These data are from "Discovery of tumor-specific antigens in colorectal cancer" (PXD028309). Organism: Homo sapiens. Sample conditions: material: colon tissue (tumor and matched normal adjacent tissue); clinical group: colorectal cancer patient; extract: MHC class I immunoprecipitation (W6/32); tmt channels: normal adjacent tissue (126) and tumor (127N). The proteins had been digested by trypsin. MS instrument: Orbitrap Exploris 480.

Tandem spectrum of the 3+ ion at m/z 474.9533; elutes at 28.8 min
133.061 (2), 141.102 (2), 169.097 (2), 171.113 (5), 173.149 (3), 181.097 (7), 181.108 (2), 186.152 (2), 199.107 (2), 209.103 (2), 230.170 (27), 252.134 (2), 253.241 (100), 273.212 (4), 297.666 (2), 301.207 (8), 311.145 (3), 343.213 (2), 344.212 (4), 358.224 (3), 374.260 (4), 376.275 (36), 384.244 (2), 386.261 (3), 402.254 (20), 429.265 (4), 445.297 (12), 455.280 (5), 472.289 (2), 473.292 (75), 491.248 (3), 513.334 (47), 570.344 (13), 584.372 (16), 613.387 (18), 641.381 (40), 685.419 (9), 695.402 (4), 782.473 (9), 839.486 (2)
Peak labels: 141.102 -> int(AP-CO) | 169.097 -> int(AP) | 171.113 -> int(PT-CO) | 181.097 -> int(PT-H2O) | 181.108 -> int(AH-CO) | 199.107 -> int(PT) | 209.103 -> int(AH) | 230.170 -> tag ion | 273.212 -> a(1) | 301.207 -> b(1) | 343.213 -> y(4)^2+ | 374.260 -> a(2) | 376.275 -> y(1) | 384.244 -> b(2)-H2O | 402.254 -> b(2) | 445.297 -> a(3) | 455.280 -> b(3)-H2O | 473.292 -> b(3) | 513.334 -> y(2) | 570.344 -> b(4) | 584.372 -> y(3) | 613.387 -> a(5) | 641.381 -> b(5) | 685.419 -> y(4) | 782.473 -> y(5) | 839.486 -> b(7)
Candidates:
#1 [TMT6plex]-ATAPAPTAHK[TMT6plex] - 99%
Elemental formula: C58[13C]8H109N15[15N]2O17
Matched intensity: 73%
Protein: Histone H1.10 (H1-10, Q92522)
Neutral mass: 1421.838 Da
Specificity: one end was not made by the enzyme
Residues whose order the peaks leave open: none